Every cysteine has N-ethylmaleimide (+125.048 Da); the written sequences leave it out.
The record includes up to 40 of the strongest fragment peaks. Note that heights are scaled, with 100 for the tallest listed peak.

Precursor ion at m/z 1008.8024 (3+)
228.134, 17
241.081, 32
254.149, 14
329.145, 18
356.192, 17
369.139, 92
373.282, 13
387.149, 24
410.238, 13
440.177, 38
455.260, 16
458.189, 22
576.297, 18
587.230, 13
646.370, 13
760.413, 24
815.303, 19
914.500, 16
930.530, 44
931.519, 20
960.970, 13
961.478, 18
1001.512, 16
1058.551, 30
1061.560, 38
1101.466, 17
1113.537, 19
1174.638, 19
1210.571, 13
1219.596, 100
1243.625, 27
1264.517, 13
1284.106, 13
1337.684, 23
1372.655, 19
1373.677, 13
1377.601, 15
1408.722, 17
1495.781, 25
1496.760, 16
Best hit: EEQAEPDGTEEADKSAYLMGLNSADLLK (prob. 90%)
Theoretical neutral mass: 3023.3917 Da; Precursor mass error: -2.1 ppm; Intensity explained: 63%; Backbone bonds with an ion: 11 of 27; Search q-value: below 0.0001; Protein's organism: Rattus norvegicus
Fragment annotation:
373.28	y3 +LLK
646.37	y6 +SAD
760.41	y7 +N
930.53	y9 +GL
1061.56	y10 +M
1174.64	y11 +L
1495.78	y14 +SAY
1113.54	y21 2+
1219.60	y23 2+ +PD
1284.11	y24 2+ +E
387.15	b3 +EEQ
458.19	b4 +A
587.23	b5 +E
961.48	y18-NH3 2+
1210.57	y23-H2O 2+
241.08	b2-H2O
369.14	b3-H2O
440.18	b4-H2O
228.13	internal-LN
329.15	internal-EQA

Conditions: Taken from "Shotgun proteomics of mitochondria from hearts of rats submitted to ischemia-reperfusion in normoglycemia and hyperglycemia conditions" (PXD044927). The specimen is from Rattus norvegicus. Sample details: material: cardiac mitochondria; treatment: ex vivo ischemia-reperfusion; medium: hyperglycemic Krebs-Henseleit buffer. Digestion: trypsin. Instrument for these spectra: Q Exactive HF.